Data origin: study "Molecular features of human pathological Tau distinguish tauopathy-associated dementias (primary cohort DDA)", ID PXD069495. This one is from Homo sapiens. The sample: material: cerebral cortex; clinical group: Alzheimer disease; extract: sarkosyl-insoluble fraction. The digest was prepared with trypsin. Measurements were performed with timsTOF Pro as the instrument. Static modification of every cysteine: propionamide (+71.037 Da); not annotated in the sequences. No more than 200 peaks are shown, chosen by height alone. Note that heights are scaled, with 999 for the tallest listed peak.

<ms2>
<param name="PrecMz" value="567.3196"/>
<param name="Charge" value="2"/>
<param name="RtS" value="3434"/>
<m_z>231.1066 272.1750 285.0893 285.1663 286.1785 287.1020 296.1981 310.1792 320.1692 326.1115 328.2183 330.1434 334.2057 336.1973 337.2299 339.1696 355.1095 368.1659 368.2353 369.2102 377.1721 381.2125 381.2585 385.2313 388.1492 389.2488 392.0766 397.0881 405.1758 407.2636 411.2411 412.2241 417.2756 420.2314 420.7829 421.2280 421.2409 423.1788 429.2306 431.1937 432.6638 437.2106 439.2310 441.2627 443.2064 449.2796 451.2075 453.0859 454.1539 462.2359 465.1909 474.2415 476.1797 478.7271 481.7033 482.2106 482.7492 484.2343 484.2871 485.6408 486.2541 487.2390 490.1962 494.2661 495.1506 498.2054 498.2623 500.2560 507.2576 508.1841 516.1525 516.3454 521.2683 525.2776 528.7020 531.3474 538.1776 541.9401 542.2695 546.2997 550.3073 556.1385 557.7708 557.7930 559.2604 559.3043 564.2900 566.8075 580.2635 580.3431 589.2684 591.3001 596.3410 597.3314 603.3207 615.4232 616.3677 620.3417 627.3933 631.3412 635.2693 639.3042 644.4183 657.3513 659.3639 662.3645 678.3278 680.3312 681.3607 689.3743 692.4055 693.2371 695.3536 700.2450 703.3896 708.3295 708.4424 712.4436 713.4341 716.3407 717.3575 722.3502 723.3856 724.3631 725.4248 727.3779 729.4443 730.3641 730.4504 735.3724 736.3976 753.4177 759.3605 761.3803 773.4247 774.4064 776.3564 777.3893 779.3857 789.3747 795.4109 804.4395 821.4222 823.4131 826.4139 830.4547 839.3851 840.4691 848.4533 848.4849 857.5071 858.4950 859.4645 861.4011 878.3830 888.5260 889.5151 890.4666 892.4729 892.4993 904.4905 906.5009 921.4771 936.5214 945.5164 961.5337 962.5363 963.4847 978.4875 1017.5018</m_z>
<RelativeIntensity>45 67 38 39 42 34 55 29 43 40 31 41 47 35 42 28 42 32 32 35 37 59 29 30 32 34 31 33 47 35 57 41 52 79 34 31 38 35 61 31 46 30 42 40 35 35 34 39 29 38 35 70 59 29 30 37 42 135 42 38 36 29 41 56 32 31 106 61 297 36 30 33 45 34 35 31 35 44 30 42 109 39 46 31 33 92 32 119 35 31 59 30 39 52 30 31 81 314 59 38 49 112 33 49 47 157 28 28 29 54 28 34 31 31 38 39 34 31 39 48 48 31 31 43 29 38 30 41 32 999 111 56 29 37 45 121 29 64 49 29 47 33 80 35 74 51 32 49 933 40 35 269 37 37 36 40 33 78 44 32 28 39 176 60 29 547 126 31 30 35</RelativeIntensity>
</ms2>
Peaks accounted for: 420.23 [y3 +CVK], 507.26 [y4 +S], 620.34 [y5 +I], 735.37 [y6 +D], 848.45 [y7 +L], 961.53 [y8 +L], 286.18 [b3 +TAL], 603.32 [y5-NH3], 717.36 [y6-H2O], 830.45 [y7-H2O], 429.23 [LDIS internal], 490.20 [DISC internal], 962.54 [y8 M+1]
Best candidate: TALLDISCVK, near certain
Modifications: only the fixed ones | Theoretical neutral mass: 1132.6162 Da | Mass error: +7.4 ppm | Cleavages seen: 6 of 9 | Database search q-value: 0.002 | From protein: Long-chain-fatty-acid--CoA ligase 4 (ACSL4, O60488) | Organism: Homo sapiens | Precursor neutral mass: 1132.625 Da | Residues whose order the peaks leave open: T1-A2, C8-K10